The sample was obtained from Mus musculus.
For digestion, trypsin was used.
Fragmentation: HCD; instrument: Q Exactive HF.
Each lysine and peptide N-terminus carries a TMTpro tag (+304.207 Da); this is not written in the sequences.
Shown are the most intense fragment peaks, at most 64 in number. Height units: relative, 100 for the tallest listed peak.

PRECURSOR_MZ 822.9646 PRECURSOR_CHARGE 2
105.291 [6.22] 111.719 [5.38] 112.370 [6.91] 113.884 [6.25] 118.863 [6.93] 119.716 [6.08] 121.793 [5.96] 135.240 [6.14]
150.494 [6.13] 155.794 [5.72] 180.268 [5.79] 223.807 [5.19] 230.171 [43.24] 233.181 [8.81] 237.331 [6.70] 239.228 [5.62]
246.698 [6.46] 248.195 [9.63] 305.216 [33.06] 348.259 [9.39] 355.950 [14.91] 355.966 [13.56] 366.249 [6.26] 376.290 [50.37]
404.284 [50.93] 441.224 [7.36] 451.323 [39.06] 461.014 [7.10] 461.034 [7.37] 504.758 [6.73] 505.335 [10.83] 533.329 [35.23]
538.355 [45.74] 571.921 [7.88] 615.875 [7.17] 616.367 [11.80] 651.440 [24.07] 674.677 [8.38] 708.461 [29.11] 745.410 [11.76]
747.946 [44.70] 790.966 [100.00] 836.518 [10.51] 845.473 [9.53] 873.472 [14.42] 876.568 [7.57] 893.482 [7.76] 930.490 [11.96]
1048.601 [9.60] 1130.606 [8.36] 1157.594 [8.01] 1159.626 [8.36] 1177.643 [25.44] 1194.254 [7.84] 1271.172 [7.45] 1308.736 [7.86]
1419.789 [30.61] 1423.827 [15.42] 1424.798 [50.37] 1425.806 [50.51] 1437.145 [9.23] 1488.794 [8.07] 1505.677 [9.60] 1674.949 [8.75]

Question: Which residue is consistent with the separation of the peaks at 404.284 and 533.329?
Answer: Gap 129.045: glutamate (E), residue mass 129.043.

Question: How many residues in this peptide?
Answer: 9 amino acid residues.

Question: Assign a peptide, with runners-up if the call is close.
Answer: VEM[Oxidation]EQGLSK - 99%

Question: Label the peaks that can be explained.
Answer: 305.22 -> cleaved tag; 376.29 -> a1; 404.28 -> b1; 451.32 -> y1; 505.34 -> a2; 533.33 -> b2; 538.36 -> y2; 616.37 -> b3-CH4SO; 651.44 -> y3; 708.46 -> y4; 745.41 -> b4-CH4SO; 790.97 -> p-CH4SO(2+); 836.52 -> y5; 873.47 -> b5-CH4SO; 930.49 -> b6-CH4SO; 1048.60 -> y7-CH4SO; 1130.61 -> b8-CH4SO; 1177.64 -> y8-CH4SO

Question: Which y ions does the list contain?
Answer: y1, y2, y3, y4 and y5.

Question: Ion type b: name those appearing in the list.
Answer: b1 and b2.

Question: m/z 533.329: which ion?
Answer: The annotation at m/z 533.329 is b2, which stands for the first 2 residues (VE), charge 1+.